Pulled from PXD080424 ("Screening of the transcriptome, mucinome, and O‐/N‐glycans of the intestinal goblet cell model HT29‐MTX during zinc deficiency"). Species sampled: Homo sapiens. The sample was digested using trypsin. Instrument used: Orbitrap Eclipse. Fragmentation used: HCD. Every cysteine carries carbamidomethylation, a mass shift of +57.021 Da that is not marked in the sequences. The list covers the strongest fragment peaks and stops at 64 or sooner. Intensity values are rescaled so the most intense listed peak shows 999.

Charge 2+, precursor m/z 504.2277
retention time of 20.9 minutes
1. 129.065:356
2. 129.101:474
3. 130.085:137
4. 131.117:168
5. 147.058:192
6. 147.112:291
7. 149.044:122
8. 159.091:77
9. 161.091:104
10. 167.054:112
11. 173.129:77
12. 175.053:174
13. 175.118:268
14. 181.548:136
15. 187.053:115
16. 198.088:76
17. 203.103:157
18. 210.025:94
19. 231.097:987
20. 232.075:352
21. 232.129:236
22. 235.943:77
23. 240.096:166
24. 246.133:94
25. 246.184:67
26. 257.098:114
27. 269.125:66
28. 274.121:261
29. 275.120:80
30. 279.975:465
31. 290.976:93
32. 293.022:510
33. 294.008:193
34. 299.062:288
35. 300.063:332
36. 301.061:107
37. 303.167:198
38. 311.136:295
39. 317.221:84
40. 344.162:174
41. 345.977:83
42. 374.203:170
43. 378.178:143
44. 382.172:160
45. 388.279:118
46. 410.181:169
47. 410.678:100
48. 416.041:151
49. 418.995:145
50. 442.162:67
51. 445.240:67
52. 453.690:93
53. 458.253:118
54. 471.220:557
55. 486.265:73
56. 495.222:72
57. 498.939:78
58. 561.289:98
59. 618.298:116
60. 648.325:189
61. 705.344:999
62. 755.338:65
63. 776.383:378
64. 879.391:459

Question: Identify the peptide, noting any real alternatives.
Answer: ACAGSEDAVK
Reliability: 99%

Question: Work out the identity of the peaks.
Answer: 147.11 y1, 246.18 y2, 317.22 y3, 561.29 y5, 648.33 y6, 705.34 y7, 776.38 y8, 232.08 b2, 129.10 y1-H2O, 130.09 y1-NH3, 275.12 a3, 495.22 precursor-H2O^2

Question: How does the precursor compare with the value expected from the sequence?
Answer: Taking 504.2268 as the calculated m/z, the error equals +1.9 ppm.